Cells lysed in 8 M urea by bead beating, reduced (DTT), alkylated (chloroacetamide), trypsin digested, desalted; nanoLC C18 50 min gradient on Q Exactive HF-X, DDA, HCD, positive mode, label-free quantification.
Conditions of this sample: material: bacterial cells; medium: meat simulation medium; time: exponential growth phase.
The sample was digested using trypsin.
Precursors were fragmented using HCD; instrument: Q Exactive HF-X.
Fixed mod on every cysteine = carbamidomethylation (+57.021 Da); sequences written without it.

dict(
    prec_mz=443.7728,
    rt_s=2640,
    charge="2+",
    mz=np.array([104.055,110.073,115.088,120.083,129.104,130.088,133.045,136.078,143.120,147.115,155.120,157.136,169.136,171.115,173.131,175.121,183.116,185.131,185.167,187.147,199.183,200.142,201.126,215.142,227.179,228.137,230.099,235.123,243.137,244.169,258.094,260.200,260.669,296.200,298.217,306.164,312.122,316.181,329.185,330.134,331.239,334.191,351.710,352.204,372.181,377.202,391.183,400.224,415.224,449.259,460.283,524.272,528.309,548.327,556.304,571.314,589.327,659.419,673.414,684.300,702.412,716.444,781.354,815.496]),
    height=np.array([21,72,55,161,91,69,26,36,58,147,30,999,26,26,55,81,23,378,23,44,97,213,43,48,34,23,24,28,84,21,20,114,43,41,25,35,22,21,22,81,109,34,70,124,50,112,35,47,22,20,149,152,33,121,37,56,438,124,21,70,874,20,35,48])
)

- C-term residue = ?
  It is lysine (K).

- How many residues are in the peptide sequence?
  The peptide has 8 residues.

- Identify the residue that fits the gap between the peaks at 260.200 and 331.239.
  The spacing comes out at 71.039. That corresponds to alanine (A), residue mass 71.037.

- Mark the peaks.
  147.115 y1; 260.200 y2; 331.239 y3; 460.283 y4; 589.327 y5; 702.412 y6; 351.710 y6^2; 815.496 y7; 185.131 b2; 298.217 b3; 556.304 b5; 129.104 y1-18; 130.088 y1-17; 571.314 y5-18; 157.136 a2; 528.309 a5; 199.183 internal LI-28; 227.179 internal LI; 243.137 internal IE; 312.122 internal EEA-18; 330.134 internal EEA; 372.181 internal IEE

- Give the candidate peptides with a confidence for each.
  #1 ALIEEALK (prob. 0.99)
Likely interfering peptide: TLHPVPCFAMR, charge 3, m/z 443.57; its peaks: 175.121 y1; 215.142 b2; 306.164 y2; 352.204 b3; 377.202 y3; 449.259 b4; 524.272 y4; 548.327 b5; 684.300 y5; 781.354 y6